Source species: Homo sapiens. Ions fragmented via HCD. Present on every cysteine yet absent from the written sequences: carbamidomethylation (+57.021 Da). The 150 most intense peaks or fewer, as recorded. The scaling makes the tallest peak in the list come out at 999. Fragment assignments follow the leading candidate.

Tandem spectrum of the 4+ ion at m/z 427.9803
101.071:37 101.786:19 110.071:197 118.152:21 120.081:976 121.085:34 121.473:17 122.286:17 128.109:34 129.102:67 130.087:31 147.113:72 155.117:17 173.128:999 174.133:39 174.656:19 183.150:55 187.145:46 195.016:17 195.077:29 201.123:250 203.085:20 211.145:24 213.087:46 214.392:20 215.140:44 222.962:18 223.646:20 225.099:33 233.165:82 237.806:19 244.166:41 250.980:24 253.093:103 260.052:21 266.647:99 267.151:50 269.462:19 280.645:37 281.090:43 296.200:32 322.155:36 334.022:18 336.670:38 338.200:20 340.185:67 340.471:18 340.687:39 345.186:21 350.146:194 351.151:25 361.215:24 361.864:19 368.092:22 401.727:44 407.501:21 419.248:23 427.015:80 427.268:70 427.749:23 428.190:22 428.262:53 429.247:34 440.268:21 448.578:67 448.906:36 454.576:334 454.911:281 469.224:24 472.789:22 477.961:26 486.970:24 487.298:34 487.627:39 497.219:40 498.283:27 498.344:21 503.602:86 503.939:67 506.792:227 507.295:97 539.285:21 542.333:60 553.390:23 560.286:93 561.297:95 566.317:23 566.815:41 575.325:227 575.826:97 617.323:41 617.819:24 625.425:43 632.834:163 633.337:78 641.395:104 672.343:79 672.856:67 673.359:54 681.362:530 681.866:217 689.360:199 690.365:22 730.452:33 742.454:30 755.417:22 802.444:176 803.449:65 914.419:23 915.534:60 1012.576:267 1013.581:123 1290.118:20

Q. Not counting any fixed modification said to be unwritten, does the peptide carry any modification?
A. No modification to report.

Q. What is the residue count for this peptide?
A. Peptide length = 14 residues.

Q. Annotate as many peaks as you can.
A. 147.113 y1 +K; 561.297 y4 +ERE; 689.360 y5 +Q; 345.186 y5(2+); 802.444 y6 +L; 401.727 y6(2+); 915.534 y7 +L; 1012.576 y8 +P; 506.792 y8(2+); 338.200 y8(3+); 575.325 y9(2+) +H; 632.834 y10(2+) +D; 681.362 y11(2+) +P; 454.576 y11(3+); 503.602 y12(3+) +F; 201.123 b2 +SL; 129.102 y1-H2O; 130.087 y1-NH3; 672.343 y5-NH3; 336.670 y5-NH3(2+); 498.283 y8-NH3(2+); 566.317 y9-H2O(2+); 566.815 y9-NH3(2+); 672.856 y11-NH3(2+); 173.128 a2; 183.150 internal-PL-CO; 211.145 internal-PL; 213.087 internal-PD; 225.099 internal-DH-CO; 253.093 internal-DH; 350.146 internal-PDH; 497.219 internal-FPDH; 560.286 internal-PDHPL; 101.071 immonium Q; 110.071 immonium H; 120.081 immonium F; 121.085 immonium F iso1; 174.133 a2 iso1; 351.151 internal-PDH iso1; 454.911 y11(3+) iso1; 503.939 y12(3+) iso1; 507.295 y8(2+) iso1; 575.826 y9(2+) iso1; 633.337 y10(2+) iso1; 673.359 y11-NH3(2+) iso1; 681.866 y11(2+) iso1; 690.365 y5 iso1; 803.449 y6 iso1; 1013.581 y8 iso1

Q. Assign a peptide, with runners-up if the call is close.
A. SLFPDHPLLQEREK [firm]

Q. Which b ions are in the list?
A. b2.

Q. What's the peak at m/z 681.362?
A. It is y11(2+) at m/z 681.362: the last 11 residues (PDHPLLQEREK), charge 2+.

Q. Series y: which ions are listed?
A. y1, y4, y5, y6, y7, y8, y9, y10, y11 and y12.

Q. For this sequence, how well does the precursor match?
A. The theoretical value, m/z 427.9809, yields a relative error of -1.4 ppm.